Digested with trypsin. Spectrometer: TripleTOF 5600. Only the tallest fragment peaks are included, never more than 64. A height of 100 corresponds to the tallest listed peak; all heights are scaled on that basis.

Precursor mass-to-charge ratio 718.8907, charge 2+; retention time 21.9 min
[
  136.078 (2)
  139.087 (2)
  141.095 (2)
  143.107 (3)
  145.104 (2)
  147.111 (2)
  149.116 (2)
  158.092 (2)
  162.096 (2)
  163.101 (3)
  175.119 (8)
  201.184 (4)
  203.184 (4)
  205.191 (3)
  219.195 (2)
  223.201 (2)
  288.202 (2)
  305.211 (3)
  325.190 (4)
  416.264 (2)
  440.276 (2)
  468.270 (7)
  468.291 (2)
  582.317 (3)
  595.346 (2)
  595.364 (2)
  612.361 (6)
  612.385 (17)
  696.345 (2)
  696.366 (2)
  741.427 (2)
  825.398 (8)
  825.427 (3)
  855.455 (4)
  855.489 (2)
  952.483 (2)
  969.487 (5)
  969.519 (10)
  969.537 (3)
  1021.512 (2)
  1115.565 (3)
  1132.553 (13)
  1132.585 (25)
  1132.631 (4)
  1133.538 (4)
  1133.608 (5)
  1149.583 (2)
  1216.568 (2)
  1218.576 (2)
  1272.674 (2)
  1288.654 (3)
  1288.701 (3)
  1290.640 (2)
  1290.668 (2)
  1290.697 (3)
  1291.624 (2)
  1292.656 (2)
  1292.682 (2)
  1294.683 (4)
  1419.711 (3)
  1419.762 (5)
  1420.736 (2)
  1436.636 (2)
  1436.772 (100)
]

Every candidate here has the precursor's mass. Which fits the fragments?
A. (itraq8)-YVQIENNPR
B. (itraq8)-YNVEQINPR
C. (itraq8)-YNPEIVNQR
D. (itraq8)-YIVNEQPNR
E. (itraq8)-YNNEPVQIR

E, (itraq8)-YNNEPVQIR. Matching the b and y ions to the spectrum gives 3 for A, 5 for B, 5 for C, 3 for D and 13 for E.

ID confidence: very high
Labelled peaks: {"1436.772": "p", "612.385": "y5", "1132.553": "b7-NH3", "969.519": "y8", "175.119": "y1", "825.398": "b4", "468.270": "b1", "325.190": "internal PVQ", "855.455": "y7", "582.317": "b2", "305.211": "whole tag", "440.276": "a1", "696.366": "b3", "158.092": "y1-NH3", "416.264": "y3", "741.427": "y6", "952.483": "y8-NH3", "136.078": "imm Y", "1149.583": "b7", "288.202": "y2", "595.364": "y5-NH3", "1021.512": "b6"}